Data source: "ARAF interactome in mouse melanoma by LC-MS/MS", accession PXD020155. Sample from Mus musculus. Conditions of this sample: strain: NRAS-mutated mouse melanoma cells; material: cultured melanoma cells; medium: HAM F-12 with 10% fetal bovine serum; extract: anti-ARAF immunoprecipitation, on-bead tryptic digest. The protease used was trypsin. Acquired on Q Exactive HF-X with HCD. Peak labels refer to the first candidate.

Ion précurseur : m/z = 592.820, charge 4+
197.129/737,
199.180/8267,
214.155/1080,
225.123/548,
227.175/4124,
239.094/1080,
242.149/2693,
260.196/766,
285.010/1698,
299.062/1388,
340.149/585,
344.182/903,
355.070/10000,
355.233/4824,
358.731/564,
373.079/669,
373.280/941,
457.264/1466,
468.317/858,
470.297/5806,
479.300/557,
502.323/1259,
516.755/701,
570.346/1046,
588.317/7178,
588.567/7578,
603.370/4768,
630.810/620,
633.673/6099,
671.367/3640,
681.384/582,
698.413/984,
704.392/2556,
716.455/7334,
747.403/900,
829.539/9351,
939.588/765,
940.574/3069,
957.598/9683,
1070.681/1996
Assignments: 516.755 = y9^2 | 630.810 = y11^2 +VE | 633.673 = y17^3 | 671.367 = y18^3 +L | 747.403 = y20^3 +EV | 704.392 = b13^2 | 340.149 = b3-NH3 | 588.317 = precursor-H2O^4 | 588.567 = precursor-NH3^4
Ranked matches:
  QEVLGQLRALVEAAEEATRER: 0.90
Calculated mass: 2367.2506 Da | Explained intensity: 25% | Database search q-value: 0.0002 | Protein match: E3 ubiquitin-protein ligase TRIM56 (Trim56, Q80VI1) | Protein's organism: Mus musculus | Order taken from the database: E2-V3, G5-L10, V11-E12, A14-R21
Looks chimeric with: ILQIITELIK (2+), giving 227.175 = b2 | 260.196 = y2 | 355.233 = b3 | 373.280 = y3 | 468.317 = b4 | 502.323 = y4 | 603.370 = y5 | 716.455 = y6 | 829.539 = y7 | 957.598 = y8 | 1070.681 = y9